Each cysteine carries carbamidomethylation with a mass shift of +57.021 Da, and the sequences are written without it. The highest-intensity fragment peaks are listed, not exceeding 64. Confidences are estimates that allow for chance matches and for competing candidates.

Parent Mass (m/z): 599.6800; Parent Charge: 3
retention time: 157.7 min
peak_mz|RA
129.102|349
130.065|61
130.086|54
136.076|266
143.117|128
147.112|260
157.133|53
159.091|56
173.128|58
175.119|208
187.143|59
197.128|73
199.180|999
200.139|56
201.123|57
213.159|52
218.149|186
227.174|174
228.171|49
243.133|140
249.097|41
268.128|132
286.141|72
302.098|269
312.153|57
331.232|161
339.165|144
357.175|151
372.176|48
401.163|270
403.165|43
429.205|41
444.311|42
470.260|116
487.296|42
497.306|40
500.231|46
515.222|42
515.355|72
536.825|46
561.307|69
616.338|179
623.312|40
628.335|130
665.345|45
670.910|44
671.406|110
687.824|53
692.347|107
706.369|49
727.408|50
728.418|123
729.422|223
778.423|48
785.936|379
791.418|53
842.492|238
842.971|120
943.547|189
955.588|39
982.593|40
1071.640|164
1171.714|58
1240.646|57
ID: LIDDAVVKDEALAILAK - 0.90
PTMs: none
Molecular formula: C81H141N19O26
Calculated monoisotopic mass: 1796.0295 Da
Explained intensity: 51%
Source protein: Small subunit processome component 20 homolog (UTP20, O75691)
Position in protein: 432-448
Order not shown by the fragments: A5-V7, D9-L12
Annotation: 129.102 [y1-H2O], 130.086 [y1-NH3], 147.112 [y1], 199.180 [a2], 200.139 [y2-H2O], 201.123 [y2-NH3], 218.149 [y2], 227.174 [b2], 228.171 [int. VK], 286.141 [int. DAV], 302.098 [int. DDA], 331.232 [y3], 401.163 [int. DDAV], 444.311 [y4], 515.355 [y5], 670.910 [y13^2], 728.418 [y14^2], 785.936 [y15^2], 943.547 [y9], 1071.640 [y10]

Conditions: Sampled organism(s): Homo sapiens. Experimental condition: material: cultured cells; medium: RPMI 1640 with 10% fetal calf serum. Fragmentation used: HCD.